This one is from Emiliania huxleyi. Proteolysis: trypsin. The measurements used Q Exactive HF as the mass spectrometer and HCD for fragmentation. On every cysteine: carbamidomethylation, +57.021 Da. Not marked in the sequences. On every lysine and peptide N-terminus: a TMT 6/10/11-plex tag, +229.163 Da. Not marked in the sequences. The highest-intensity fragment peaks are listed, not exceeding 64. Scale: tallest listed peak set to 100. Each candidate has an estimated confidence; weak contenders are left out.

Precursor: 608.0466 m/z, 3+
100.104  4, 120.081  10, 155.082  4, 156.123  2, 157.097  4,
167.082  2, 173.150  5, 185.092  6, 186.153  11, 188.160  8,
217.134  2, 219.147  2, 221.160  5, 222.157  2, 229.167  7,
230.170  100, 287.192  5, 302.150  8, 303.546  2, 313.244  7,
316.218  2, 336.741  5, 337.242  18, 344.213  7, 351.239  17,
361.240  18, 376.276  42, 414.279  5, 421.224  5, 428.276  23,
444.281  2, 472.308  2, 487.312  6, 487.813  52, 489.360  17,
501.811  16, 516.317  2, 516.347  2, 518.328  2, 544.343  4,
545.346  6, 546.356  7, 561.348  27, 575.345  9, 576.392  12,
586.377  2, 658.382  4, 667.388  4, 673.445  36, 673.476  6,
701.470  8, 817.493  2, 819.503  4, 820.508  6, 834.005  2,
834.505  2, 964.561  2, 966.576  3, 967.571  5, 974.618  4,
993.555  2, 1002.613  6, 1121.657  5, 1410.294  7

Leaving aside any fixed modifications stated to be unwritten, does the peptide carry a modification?
Nope.

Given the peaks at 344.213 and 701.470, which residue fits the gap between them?
A residue mass of 357.258, that of lysine (K) with a TMT 6/10/11-plex tag, matches the observed gap of 357.257.

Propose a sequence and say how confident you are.
GGKPGFFPSIK (confidence 0.99)

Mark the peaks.
mz,ion
120.081,imm F
230.170,tag ion
287.192,b1
302.150,PGF internal
316.218,a2
344.213,b2
351.239,b3^2
376.276,y1
428.276,b5^2
489.360,y2
501.811,b6^2
575.345,b7^2
576.392,y3
658.382,b9-H2O^2
667.388,b9^2
673.445,y4
673.476,a3
701.470,b3
820.508,y5
974.618,a6
1002.613,b6
1121.657,y8

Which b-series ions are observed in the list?
b1, b2, b3, b5, b6, b7 and b9.